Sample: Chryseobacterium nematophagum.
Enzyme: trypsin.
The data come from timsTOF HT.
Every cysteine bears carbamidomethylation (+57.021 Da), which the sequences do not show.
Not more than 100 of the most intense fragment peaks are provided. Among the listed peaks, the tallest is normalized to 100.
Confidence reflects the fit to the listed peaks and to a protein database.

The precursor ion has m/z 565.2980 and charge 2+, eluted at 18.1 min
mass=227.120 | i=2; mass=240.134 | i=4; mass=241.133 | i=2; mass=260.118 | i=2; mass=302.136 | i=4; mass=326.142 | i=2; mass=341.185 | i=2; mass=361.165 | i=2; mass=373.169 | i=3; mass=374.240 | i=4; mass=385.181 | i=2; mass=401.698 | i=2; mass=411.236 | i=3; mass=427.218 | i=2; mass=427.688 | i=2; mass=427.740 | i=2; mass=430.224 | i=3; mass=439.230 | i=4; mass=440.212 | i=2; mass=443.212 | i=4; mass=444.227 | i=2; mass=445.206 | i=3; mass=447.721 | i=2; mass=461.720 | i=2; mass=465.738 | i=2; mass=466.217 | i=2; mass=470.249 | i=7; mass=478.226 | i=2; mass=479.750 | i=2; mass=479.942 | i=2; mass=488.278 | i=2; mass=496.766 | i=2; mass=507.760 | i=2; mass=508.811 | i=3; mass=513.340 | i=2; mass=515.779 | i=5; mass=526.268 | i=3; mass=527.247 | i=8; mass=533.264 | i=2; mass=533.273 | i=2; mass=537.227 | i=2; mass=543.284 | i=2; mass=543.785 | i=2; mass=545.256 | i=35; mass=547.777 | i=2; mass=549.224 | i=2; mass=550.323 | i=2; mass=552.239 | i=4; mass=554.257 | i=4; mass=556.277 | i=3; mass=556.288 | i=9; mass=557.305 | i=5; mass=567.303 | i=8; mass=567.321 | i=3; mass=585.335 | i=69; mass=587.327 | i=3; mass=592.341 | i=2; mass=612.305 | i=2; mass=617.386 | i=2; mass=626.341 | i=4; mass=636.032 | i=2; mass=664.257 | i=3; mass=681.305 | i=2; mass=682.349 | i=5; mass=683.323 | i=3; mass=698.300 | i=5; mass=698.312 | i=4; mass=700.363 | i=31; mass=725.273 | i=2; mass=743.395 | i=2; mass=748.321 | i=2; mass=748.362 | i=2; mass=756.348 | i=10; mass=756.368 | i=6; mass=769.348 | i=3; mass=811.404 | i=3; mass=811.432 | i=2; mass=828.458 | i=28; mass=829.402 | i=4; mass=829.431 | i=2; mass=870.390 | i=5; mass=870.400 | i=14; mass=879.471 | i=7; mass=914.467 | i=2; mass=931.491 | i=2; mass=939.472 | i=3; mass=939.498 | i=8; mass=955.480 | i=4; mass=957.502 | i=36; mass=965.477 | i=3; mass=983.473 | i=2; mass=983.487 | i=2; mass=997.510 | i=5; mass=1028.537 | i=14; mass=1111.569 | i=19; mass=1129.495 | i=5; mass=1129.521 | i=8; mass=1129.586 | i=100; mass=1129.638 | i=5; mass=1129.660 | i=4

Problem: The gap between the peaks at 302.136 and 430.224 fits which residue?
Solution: The two peaks differ by 128.088; this matches lysine (K), residue mass 128.095.

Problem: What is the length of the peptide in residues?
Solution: A total of 10 residues.

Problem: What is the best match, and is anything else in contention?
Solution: TAEKDPNNLK - 99%

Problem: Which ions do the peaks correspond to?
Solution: 374.240 = y3; 488.278 = y4; 585.335 = y5; 700.363 = y6; 828.458 = y7; 957.502 = y8; 1028.537 = y9; 302.136 = b3; 430.224 = b4; 545.256 = b5; 756.348 = b7; 870.400 = b8; 983.473 = b9; 682.349 = y6-H2O; 811.432 = y7-NH3; 939.498 = y8-H2O; 470.249 = y8-H2O^2; 527.247 = b5-H2O; 965.477 = b9-H2O; 955.480 = a9; 556.288 = prec-H2O^2; 1129.586 = prec; 373.169 = internal-EKD; 439.230 = internal-PNNL

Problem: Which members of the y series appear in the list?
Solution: y3, y4, y5, y6, y7, y8 and y9.

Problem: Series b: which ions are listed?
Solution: b3, b4, b5, b7, b8 and b9.

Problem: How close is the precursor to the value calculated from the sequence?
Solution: Expected m/z 565.2960; deviation +3.5 ppm.

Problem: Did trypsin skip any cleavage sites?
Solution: Count: 1. Location: after K4.